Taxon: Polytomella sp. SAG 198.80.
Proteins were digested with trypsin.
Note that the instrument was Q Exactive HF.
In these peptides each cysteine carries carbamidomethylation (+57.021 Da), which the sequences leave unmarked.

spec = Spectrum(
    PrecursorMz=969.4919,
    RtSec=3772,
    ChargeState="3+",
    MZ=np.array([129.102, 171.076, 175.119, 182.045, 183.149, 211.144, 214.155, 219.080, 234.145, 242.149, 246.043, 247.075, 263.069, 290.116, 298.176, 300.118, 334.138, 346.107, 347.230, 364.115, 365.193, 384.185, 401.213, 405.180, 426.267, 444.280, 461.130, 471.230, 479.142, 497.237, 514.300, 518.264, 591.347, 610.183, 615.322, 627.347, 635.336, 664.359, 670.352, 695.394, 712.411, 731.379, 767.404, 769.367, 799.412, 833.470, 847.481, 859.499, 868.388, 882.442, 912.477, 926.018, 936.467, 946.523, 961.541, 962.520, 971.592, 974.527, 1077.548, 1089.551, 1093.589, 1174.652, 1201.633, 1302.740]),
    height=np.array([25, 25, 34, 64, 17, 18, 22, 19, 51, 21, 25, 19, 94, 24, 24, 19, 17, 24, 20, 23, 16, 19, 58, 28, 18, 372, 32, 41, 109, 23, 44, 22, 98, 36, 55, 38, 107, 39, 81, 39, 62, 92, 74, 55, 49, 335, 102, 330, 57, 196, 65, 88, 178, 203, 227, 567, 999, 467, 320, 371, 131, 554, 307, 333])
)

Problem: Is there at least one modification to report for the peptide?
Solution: Yes. On the peptide: oxidation on M2.

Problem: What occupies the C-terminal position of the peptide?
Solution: That is lysine (K).

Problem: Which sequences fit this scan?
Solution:
1. DM(+15.99)TDMLDFAALHNIKPMIELFPLSK, near certain

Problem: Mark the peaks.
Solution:
1174.652: y10
444.280: y4
833.470: y7
1302.740: y11
961.541: y17^2+
479.142: b4
591.347: y5
263.069: b2
731.379: PMIELF internal
926.018: y16^2+
234.145: y2
610.183: b5
461.130: b4-H2O
129.102: y1-H2O
298.176: PLS internal
346.107: b3-H2O
364.115: b3
347.230: y3
300.118: b3-CH4SO
426.267: y4-H2O
334.138: DFA internal
365.193: LHN internal

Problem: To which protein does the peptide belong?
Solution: Alcohol dehydrogenase-like C-terminal domain-containing protein (PPAR00522_LOCUS15429, A0A7S0V6N0, Polytomella parva), residues 114 to 138.

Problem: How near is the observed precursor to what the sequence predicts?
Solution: The deviation from the calculated m/z of 969.4882 is +3.8 ppm.

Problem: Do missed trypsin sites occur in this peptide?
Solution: No.

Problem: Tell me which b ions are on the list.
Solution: b2, b3, b4 and b5.